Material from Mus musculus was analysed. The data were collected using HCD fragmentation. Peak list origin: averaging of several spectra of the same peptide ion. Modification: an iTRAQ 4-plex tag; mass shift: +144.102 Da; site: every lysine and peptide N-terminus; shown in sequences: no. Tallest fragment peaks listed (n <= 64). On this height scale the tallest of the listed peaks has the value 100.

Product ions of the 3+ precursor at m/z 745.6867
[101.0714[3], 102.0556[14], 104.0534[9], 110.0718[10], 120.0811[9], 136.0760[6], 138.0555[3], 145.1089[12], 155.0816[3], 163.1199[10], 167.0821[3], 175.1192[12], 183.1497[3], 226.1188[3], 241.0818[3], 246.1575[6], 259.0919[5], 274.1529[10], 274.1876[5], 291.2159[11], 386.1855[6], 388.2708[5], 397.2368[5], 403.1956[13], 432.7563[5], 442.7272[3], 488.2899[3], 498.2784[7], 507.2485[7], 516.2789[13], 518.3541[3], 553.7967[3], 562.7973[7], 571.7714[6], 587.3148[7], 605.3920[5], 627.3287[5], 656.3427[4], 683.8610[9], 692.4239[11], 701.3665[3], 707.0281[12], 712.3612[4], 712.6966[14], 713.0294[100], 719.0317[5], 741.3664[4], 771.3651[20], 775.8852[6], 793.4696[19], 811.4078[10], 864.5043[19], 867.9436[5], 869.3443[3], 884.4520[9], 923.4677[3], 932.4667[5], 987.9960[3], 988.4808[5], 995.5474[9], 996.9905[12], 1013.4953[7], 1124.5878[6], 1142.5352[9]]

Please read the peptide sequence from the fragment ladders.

The neutral mass calculated from the precursor m/z 745.6867 and charge 3+ is 2234.038 Da.

y fragments, read from the C-terminus, starting with one water and one proton (19.018):
y1 175.1192: +156.1014 = R
y3 518.3541: +343.2349 = a gap (could be A + K(+144.10), in either order)
y4 605.3920: +87.0379 = S
y5 692.4239: +87.0319 = S
y6 793.4696: +101.0457 = T
y7 864.5043: +71.0347 = A
y8 995.5474: +131.0431 = M
y9 1124.5878: +129.0404 = E
What is left from the last y ion to MH+: 1110.46 = a gap, not read here

b-ion ladder, read starting at the N-terminus, from a single proton (1.007):
b1 274.1529: +273.1456 = E with the terminal +144.10
b2 403.1956: +129.0427 = E
b3 516.2789: +113.0833 = L/I
b4 587.3148: +71.0359 = A
b ion 869.3443: +282.0295 = a gap, not read here

Across the two ladders, b 869.3443 to the complement of y 1124.5878: 242.12 = a gap (could be E + L/I, or N + Q, in either order)

Combined: EELA{282.0295}{242.12}EMATSS{343.2349}R. These steps give only the mass of each gap. L is written for L/I.

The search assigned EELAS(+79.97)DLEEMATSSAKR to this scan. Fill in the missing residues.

The gap of 282.0295 is S(+79.97)D, calculated 282.025.
The gap of 242.12 is LE, calculated 242.127.
The gap of 343.2349 is AK(+144.10), calculated 343.234.
Peptide mass: 2234.038 Da (calculated).

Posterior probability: 99%
Fragment annotation:
  175.1192 y1
  518.3541 y3
  605.3920 y4
  692.4239 y5
  793.4696 y6
  397.2368 y6 2+
  864.5043 y7
  432.7563 y7 2+
  995.5474 y8
  498.2784 y8 2+
  1124.5878 y9
  562.7973 y9 2+
  683.8610 y11 2+
  274.1529 b1
  403.1956 b2
  516.2789 b3
  587.3148 b4
  869.3443 b6
  553.7967 y9-H2O 2+
  775.8852 y13-H3PO4 2+
  811.4078 y14-H3PO4 2+
  867.9436 y15-H3PO4 2+
  932.4667 y16-H3PO4 2+
  656.3427 b5-H3PO4
  771.3651 b6-H3PO4
  884.4520 b7-H3PO4
  1013.4953 b8-H3PO4
  1142.5352 b9-H3PO4
  246.1575 a1
  488.2899 a3
  713.0294 prec-H3PO4 3+
  241.0818 internal EE-H2O
  259.0919 internal EE
  102.0556 imm E
  104.0534 imm M
  145.1089 tag ion